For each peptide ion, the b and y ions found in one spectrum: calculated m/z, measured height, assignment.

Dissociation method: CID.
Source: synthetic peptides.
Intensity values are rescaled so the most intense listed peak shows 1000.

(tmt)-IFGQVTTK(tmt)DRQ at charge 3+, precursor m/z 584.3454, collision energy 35
303.178[240] <y2>
343.254[90] <b1>
388.235[20] <y4^2>
418.204[30] <y3>
489.283[30] <y6^2>
490.323[40] <b2>
538.817[20] <y7^2>
547.344[40] <b3>
631.357[60] <y9^2>
667.416[120] <b8^2>
675.403[190] <b4>
704.891[350] <y10^2>
724.929[1000] <b9^2>
774.471[100] <b5>
775.462[50] <y4>
802.980[20] <b10^2>
875.519[10] <b6>
876.510[30] <y5>
977.558[20] <y6>

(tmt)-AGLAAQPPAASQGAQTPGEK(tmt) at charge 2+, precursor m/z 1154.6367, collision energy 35
358.229[30] <b2>
376.276[40] <y1>
471.313[130] <b3>
505.318[10] <y2>
542.350[200] <b4>
562.340[20] <y3>
613.387[200] <b5>
659.393[290] <y4>
741.446[850] <b6>
760.440[100] <y5>
784.418[160] <y14^2>
838.498[20] <b7>
888.499[20] <y6>
959.536[20] <y7>
1006.588[30] <b9>
1016.557[70] <y8>
1077.625[70] <b10>
1231.648[80] <y10>
1292.716[30] <b12>
1302.685[60] <y11>
1349.737[20] <b13>
1373.722[30] <y12>
1420.775[30] <b14>
1470.775[60] <y13>
1548.833[60] <b15>
1567.828[1000] <y14>
1649.881[140] <b16>
1695.886[40] <y15>
1766.923[50] <y16>
1837.961[20] <y17>
1932.998[40] <b19>

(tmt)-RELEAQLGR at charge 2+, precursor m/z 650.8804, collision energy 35
232.140[34] <y2>
345.224[90] <y3>
379.224[56] <b4^2>
386.271[247] <b1>
414.742[45] <b5^2>
458.248[22] <y8^2>
473.283[67] <y4>
478.772[360] <b6^2>
515.314[135] <b2>
535.314[191] <b7^2>
544.320[1000] <y5>
563.825[337] <b8^2>
628.398[236] <b3>
673.363[56] <y6>
757.441[663] <b4>
786.447[303] <y7>
828.478[67] <b5>
915.489[438] <y8>
956.536[180] <b6>
1069.620[67] <b7>
1126.642[337] <b8>

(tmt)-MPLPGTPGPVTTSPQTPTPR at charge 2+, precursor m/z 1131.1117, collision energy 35
361.211[160] <b1>
458.263[70] <b2>
470.272[40] <y4>
543.283[110] <y10^2>
571.320[320] <y5>
641.344[20] <y12^2>
718.381[230] <y14^2>
725.422[60] <b5>
768.904[20] <y15^2>
796.431[180] <y7>
797.415[60] <y16^2>
826.469[250] <b6>
845.942[200] <y17^2>
883.463[110] <y8>
902.484[10] <y18^2>
951.010[70] <y19^2>
980.544[30] <b8>
984.511[100] <y9>
1085.559[140] <y10>
1176.665[30] <b10>
1184.627[20] <y11>
1277.713[20] <b11>
1281.680[130] <y12>
1338.701[80] <y13>
1378.760[20] <b12>
1435.754[1000] <y14>
1465.792[60] <b13>
1536.802[50] <y15>
1593.823[50] <y16>
1690.904[580] <b15>
1791.951[30] <b16>
1803.960[20] <y18>
1901.013[380] <y19>

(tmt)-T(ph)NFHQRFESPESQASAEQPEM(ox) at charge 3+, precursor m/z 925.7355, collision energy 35
392.149[210] <y3>
520.207[30] <y4>
672.296[10] <b3>
685.316[50] <b8^2>
720.287[80] <y6>
728.832[10] <b9^2>
777.359[10] <b10^2>
807.319[30] <y7>
809.354[20] <b4>
841.880[60] <b11^2>
878.356[20] <y8>
885.396[20] <b12^2>
937.413[10] <b5>
949.425[50] <b13^2>
983.926[10] <y17^2>
984.944[120] <b14^2>
1006.415[20] <y9>
1028.460[20] <b15^2>
1063.978[60] <b16^2>
1093.447[20] <y10>
1128.500[240] <b17^2>
1192.529[1000] <b18^2>
1305.577[70] <b20^2>
1319.542[20] <y12>
1369.625[10] <b8>
1406.574[10] <y13>

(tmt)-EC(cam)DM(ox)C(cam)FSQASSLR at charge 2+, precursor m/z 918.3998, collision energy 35
331.185[30] <y6^2>
359.213[90] <b1>
375.235[20] <y3>
462.267[40] <y4>
519.243[50] <b2>
533.304[50] <y5>
634.270[1000] <b3>
661.363[50] <y6>
748.395[90] <y7>
781.306[40] <b4>
895.463[90] <y8>
941.336[30] <b5>
1055.494[80] <y9>
1088.405[70] <b6>
1175.437[40] <b7>
1202.529[390] <y10>
1303.495[30] <b8>
1317.556[30] <y11>
1374.533[50] <b9>
1461.565[20] <b10>
1477.587[60] <y12>
1548.597[20] <b11>
1661.681[40] <b12>

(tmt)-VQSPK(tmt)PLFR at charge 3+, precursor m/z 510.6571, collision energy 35
175.119[210] <y1>
322.187[40] <y2>
329.239[160] <b1>
445.295[10] <y5^2>
457.297[120] <b2>
493.821[210] <y6^2>
499.824[980] <b5^2>
532.324[200] <y4>
537.337[110] <y7^2>
544.329[110] <b3>
548.350[20] <b6^2>
601.366[420] <y8^2>
604.892[780] <b7^2>
641.382[40] <b4>
678.426[1000] <b8^2>
986.635[20] <y6>
1073.667[20] <y7>
1201.725[20] <y8>

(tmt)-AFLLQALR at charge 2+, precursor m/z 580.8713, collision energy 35
175.119[240] <y1>
288.203[40] <y2>
300.695[20] <y5^2>
301.207[340] <b1>
359.240[100] <y3>
448.276[330] <b2>
487.299[120] <y4>
561.360[900] <b3>
600.383[260] <y5>
674.444[580] <b4>
713.467[340] <y6>
802.502[650] <b5>
860.535[750] <y7>
873.540[1000] <b6>
986.624[430] <b7>

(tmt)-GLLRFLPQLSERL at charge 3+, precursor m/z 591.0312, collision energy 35
287.192[40] <b1>
288.203[180] <y2>
335.234[400] <b4^2>
373.214[10] <y6^2>
400.276[190] <b2>
408.768[90] <b5^2>
417.246[30] <y3>
421.740[180] <y7^2>
465.310[170] <b6^2>
478.282[10] <y8^2>
504.278[130] <y4>
513.360[150] <b3>
577.866[260] <b8^2>
617.362[160] <y5>
629.867[30] <y10^2>
634.408[240] <b9^2>
669.461[120] <b4>
677.924[220] <b10^2>
686.409[80] <y11^2>
742.951[1000] <y12^2>
745.420[80] <y6>
816.529[10] <b5>
842.473[680] <y7>
929.613[60] <b6>
955.557[70] <y8>
1102.625[90] <y9>
1154.725[20] <b8>

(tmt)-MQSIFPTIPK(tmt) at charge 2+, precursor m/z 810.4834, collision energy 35
361.211[60] <b1>
376.276[90] <y1>
473.328[1000] <y2>
489.269[110] <b2>
576.301[260] <b3>
586.413[70] <y3>
687.460[50] <y4>
689.385[480] <b4>
784.513[560] <y5>
836.454[590] <b5>
931.581[320] <y6>
933.507[20] <b6>
1034.554[130] <b7>
1044.666[50] <y7>
1131.698[70] <y8>
1147.638[310] <b8>
1244.691[10] <b9>
1259.756[40] <y9>

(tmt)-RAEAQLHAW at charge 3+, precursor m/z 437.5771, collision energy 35
205.097[194] <y1>
276.134[258] <y2>
293.679[43] <b3^2>
393.227[161] <b5^2>
413.193[22] <y3>
449.769[494] <b6^2>
518.298[1000] <b7^2>
553.817[527] <b8^2>
785.447[22] <b5>
898.531[65] <b6>